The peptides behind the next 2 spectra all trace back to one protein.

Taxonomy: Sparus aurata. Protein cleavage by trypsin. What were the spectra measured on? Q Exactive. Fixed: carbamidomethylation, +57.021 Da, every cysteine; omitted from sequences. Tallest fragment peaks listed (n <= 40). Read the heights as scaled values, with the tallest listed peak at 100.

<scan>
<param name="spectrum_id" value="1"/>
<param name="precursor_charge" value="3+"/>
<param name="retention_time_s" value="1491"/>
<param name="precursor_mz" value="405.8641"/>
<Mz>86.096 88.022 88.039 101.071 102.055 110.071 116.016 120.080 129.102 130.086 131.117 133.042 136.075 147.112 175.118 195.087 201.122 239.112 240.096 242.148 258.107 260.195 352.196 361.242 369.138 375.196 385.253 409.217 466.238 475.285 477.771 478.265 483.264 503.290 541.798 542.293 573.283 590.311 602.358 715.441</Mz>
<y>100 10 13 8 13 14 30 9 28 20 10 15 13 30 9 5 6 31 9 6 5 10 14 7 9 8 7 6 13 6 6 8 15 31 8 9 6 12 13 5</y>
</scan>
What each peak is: y1 +K (147.112) | y2 +L (260.195) | y3 +T (361.242) | y4 +N (475.285) | y5 +D (590.311) | b2 +TH (239.112) | b3 +L (352.196) | b4 +G (409.217) | b5 +G (466.238) | y1-H2O (129.102) | y1-NH3 (130.086) | y5-NH3 (573.283) | immonium L/I (86.096) | immonium D (88.039) | immonium H (110.071) | immonium C(cam) (133.042)
Leading candidate: THLGGCDNTLK
Confidence: 0.99

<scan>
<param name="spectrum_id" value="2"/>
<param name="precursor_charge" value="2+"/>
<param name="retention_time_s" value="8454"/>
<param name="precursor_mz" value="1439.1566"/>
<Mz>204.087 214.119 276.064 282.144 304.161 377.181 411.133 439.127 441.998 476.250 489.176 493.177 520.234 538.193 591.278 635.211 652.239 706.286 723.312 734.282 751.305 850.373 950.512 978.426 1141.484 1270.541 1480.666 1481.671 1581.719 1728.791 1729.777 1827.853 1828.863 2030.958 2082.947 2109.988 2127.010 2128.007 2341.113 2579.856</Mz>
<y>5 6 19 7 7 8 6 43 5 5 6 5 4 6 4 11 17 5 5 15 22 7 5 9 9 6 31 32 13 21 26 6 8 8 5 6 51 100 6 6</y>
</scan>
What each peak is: y2 +ER (304.161) | y4 +SE (520.234) | y7 +CGL (850.373) | y9 +GA (978.426) | y10 +Y (1141.484) | y11 +E (1270.541) | y13 +PL (1480.666) | y14 +T (1581.719) | y15 +F (1728.791) | y16 +V (1827.853) | y19 +PTT (2127.010) | b2 +CD (276.064) | b3 +Y (439.127) | b4 +V (538.193) | b5 +N (652.239) | b6 +V (751.305) | y19-NH3 (2109.988) | b5-NH3 (635.211) | b6-NH3 (734.282) | a3 (411.133) | a6 (723.312) | int(VN) (214.119) | int(YVN) (377.181) | int(YVNV) (476.250) | y13 iso1 (1481.671) | y16 iso1 (1828.863) | y19 iso1 (2128.007)
Leading candidate: CDYVNVPTTVFTPLEYGACGLSEER
Confidence: 0.99

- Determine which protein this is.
  thioredoxin-disulfide reductase (NADPH) (TXNRD3, A0A671UZH0).

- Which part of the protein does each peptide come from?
  THLGGCDNTLK (99-109), CDYVNVPTTVFTPLEYGACGLSEER (481-505).

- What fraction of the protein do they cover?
  The peptides include 36 of the 608 residues of the protein (6%).